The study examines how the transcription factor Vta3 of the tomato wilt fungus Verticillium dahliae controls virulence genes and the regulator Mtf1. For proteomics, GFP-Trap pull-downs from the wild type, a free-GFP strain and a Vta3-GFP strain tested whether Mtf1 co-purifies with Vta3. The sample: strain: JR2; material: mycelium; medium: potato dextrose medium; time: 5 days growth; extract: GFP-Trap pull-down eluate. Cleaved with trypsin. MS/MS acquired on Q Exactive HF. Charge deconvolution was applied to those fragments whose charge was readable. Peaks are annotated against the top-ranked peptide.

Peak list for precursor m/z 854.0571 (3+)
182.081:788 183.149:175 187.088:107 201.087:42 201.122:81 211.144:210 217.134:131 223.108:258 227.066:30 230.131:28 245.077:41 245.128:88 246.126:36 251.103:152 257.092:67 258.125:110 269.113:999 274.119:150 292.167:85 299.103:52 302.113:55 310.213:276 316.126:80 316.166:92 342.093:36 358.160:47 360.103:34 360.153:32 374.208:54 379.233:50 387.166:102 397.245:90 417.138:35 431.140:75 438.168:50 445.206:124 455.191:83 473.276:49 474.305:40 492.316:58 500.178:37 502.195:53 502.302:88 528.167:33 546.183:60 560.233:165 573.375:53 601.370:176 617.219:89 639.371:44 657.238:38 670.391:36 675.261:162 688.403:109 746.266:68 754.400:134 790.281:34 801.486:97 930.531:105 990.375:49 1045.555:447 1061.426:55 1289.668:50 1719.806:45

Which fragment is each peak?
| m/z | ion |
|---|---|
| 182.081 | y1 |
| 183.149 | internal PI-CO |
| 201.087 | internal AE |
| 201.122 | internal SI |
| 211.144 | internal PI |
| 217.134 | internal PF-CO |
| 227.066 | internal ED-H2O |
| 245.077 | internal ED |
| 245.128 | internal PF |
| 251.103 | y2-H2O |
| 258.125 | internal AW |
| 269.113 | y2 |
| 274.119 | internal WS |
| 292.167 | b2 |
| 302.113 | internal DW |
| 310.213 | internal PIV |
| 316.126 | internal WE |
| 316.166 | internal PFA |
| 342.093 | internal EDD-H2O |
| 358.160 | internal IED |
| 360.103 | internal EDD |
| 360.153 | internal DPF |
| 374.208 | internal YPI |
| 387.166 | internal WEA |
| 397.245 | internal PIVS |
| 417.138 | internal DDW |
| 431.140 | internal AEDD |
| 445.206 | internal PFAE |
| 455.191 | y3 |
| 473.276 | internal YPIV |
| 474.305 | a4 |
| 502.195 | internal DWEA |
| 502.302 | b4 |
| 546.183 | internal EDDW |
| 560.233 | internal PFAED |
| 573.375 | a5 |
| 601.370 | b5 |
| 639.371 | internal PIVSIE |
| 670.391 | b6-H2O |
| 675.261 | internal PFAEDD |
| 688.403 | b6 |
| 801.486 | b7 |
| 930.531 | b8 |
| 1045.555 | b9 |
| 1289.668 | b11 |
| 1719.806 | b15 |

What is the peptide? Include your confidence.
KYPIVSIEDPFAEDDWEAWSY
Reliability: near certain

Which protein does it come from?
Enolase (BJF96_g7533, A0A2J8FR21), residues 290 to 310.

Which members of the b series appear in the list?
b2, b4, b5, b6, b7, b8, b9, b11 and b15.

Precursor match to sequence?
The error is +0.5 ppm relative to the theoretical m/z of 854.0567.

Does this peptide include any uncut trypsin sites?
1 missed: after K1.